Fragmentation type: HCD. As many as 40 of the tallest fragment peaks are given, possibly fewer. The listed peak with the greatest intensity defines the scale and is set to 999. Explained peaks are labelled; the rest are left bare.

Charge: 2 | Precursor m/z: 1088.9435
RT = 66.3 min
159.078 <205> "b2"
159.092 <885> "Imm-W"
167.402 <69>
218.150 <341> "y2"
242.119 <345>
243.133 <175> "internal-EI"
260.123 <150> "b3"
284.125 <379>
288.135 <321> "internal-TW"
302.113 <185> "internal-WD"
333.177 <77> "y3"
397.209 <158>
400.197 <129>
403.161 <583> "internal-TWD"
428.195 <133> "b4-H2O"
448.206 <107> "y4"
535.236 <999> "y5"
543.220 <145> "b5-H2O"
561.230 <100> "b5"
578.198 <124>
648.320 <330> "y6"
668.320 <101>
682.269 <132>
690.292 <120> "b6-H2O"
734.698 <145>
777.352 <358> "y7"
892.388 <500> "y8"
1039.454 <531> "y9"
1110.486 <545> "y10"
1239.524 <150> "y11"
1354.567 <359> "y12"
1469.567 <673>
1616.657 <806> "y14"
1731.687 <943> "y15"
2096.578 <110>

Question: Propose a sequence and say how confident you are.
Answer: {"SATWDFDDEAFDEISDDAK": "99%"}

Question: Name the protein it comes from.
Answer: Myosin light chain kinase, smooth muscle (MYLK, Q15746), residues 1675 to 1693.